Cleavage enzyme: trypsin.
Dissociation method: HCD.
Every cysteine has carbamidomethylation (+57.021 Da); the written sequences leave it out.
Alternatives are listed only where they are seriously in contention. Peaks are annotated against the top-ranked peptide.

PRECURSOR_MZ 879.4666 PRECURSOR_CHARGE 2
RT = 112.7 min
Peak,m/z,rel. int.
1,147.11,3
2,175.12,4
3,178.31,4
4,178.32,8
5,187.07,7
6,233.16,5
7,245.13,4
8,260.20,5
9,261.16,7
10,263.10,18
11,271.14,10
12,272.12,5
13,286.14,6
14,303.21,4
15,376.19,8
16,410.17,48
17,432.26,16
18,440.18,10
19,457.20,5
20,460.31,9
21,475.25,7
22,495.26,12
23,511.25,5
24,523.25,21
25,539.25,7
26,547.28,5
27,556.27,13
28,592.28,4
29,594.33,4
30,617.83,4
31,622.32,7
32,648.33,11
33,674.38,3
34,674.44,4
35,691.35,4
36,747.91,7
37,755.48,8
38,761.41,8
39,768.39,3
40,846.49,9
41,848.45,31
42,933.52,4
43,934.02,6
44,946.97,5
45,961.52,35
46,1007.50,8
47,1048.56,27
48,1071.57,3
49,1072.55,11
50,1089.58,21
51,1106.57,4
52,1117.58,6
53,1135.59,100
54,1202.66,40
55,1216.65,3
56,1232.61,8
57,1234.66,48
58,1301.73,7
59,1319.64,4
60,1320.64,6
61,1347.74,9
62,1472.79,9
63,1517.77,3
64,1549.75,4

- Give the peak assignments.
  147.11: y1 +K
260.20: y2 +I
460.31: y4 +TV
674.44: y6 +TI
846.49: y8 +GD
961.52: y9 +D
1089.58: y10 +Q
1202.66: y11 +L
1301.73: y12 +V
1472.79: y14 +GN
187.07: b2 +DA
286.14: b3 +V
457.20: b5 +GN
556.27: b6 +V
1071.57: y10-H2O
1072.55: y10-NH3
440.18: b5-NH3
539.25: b6-NH3
271.14: internal VGN

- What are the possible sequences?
  DAVGNVLQDGDTITVIK, confident
Probably co-isolated: FDFLVSSLSITDERK, 2+, precursor 878.96. Ions: b2 263.10, y2 303.21, b3 410.17, y3 432.26, b4 523.25, y4 547.28, b5 622.32, y5 648.33, y6 761.41, y7 848.45, y9 1048.56, y10 1135.59, y11 1234.66, y12 1347.74